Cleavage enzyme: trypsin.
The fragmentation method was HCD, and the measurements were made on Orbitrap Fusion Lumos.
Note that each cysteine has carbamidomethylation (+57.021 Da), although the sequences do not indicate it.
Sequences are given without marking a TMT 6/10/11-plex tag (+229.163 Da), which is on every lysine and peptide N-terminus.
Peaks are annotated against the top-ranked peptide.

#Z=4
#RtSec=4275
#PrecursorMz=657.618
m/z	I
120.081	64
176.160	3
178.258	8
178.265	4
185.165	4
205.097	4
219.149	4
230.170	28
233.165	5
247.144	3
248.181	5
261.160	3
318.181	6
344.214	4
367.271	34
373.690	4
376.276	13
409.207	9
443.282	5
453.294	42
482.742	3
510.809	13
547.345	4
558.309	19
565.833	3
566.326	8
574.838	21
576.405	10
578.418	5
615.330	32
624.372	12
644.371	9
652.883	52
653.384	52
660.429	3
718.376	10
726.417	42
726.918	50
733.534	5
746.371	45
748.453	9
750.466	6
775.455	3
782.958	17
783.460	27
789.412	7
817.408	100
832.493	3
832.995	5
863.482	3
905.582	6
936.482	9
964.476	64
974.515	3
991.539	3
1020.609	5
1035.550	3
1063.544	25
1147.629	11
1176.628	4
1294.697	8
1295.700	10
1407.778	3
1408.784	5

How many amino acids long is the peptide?
The peptide has 18 residues.

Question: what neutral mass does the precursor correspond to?
The calculation (m/z − 1.00728) × 4 returns 2626.443 Da.

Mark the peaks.
* 817.408 = b6
* 120.081 = immonium F
* 964.476 = b7
* 653.384 = y8++ isotope
* 652.883 = y8++
* 726.918 = y9++ isotope
* 746.371 = b5
* 726.417 = y9++
* 453.294 = y4++
* 367.271 = y2++
* 615.330 = b4
* 230.170 = cleaved tag
* 783.460 = y10++ isotope
* 1063.544 = b8
* 574.838 = y6++
* 558.309 = b3
* 782.958 = y10++
* 510.809 = y5++
* 376.276 = y1
* 624.372 = y7++
* 718.376 = a5
* 936.482 = a7
* 644.371 = y8-NH3++
* 566.326 = y6-NH3++
* 789.412 = a6
* 318.181 = internal AFV
* 905.582 = y4
* 233.165 = internal IF-CO
* 443.282 = b2
* 733.534 = y2
* 832.995 = y11++ isotope
* 1020.609 = y5
* 344.214 = b1
* 1176.628 = b9
* 205.097 = internal FG
* 219.149 = internal FV-CO
* 261.160 = internal IF
* 832.493 = y11++
* 565.833 = y6-H2O++
* 247.144 = internal FV
* 1035.550 = a8

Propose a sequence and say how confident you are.
NVDGMAFVIFGVQDGDKK
Estimated probability: 99%

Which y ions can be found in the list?
y1, y2, y4, y5, y6, y7, y8, y9, y10 and y11.

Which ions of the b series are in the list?
b1, b2, b3, b4, b5, b6, b7, b8 and b9.